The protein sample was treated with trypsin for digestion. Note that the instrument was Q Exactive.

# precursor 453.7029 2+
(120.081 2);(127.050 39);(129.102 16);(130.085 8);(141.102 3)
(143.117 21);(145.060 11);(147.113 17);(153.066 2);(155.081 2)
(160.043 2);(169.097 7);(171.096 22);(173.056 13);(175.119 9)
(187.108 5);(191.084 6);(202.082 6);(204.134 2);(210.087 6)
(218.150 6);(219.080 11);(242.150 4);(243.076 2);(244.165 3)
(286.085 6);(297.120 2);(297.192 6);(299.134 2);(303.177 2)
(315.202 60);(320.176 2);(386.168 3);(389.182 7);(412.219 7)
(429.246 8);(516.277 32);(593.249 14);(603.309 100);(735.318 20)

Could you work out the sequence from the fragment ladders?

The precursor ion (m/z 453.7029, charge 2+) has a neutral mass of 905.391 Da.

y ions in order from the C-terminus, measured from water plus a proton (19.018):
y1 147.113: +128.095 = K
y2 218.150: +71.037 = A
y3 315.202: +97.052 = P
y4 429.246: +114.044 = N
y5 516.277: +87.031 = S
y6 603.309: +87.032 = S
How far from the last y ion to MH+? 303.09 = residues not identified by this step

These steps get as far as [303.09 Da]SSNPAK, leaving the gaps open.

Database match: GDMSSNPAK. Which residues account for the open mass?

- GDM: calculated 303.089, observed 303.09
The peptide's calculated mass is 905.391 Da.

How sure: 99%
Peak annotations: y1 147.113; y2 218.150; y3 315.202; y4 429.246; y5 516.277; y6 603.309; b2 173.056; y1-H2O 129.102; y1-NH3 130.085; y3-H2O 297.192; y4-NH3 412.219; b3-H2O 286.085; a2 145.060; PA-CO internal 141.102; PA internal 169.097; MS-CO internal 191.084; SN internal 202.082; MS internal 219.080; SNP internal 299.134; SSNP internal 386.168